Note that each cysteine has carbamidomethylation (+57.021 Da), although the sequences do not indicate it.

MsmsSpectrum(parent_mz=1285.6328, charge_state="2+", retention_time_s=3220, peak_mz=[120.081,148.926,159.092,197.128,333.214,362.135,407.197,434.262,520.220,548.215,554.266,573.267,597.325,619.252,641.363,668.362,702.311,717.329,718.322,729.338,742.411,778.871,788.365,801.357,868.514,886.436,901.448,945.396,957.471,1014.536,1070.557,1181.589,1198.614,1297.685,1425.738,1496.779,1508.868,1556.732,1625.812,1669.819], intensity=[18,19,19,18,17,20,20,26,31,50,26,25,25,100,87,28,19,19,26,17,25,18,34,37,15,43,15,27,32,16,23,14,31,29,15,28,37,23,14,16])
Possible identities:
* LSFAGADETHNSNLVLIAYFMEK	90%
Molecular formula: C116H176N28O36S | Calculated monoisotopic mass: 2569.2523 Da | Precursor mass error: -0.5 ppm | Backbone bonds with an ion: 7 of 22 | Observed mass: 2569.251 Da | Order not fixed by the main ion series: L1-L14, M21-K23
Fragment matches: [(120.081, "imm. F"), (407.197, "y3"), (554.266, "y4"), (717.329, "y5"), (729.338, "b14²⁺"), (778.871, "b15²⁺"), (788.365, "y6"), (901.448, "y7"), (1014.536, "y8"), (1556.732, "b15"), (1669.819, "b16")]

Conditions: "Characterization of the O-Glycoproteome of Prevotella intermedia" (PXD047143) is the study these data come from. The material is from Prevotella intermedia ATCC 25611 = DSM 20706. The enzyme used for digestion was trypsin. The instrument was Orbitrap Fusion Lumos.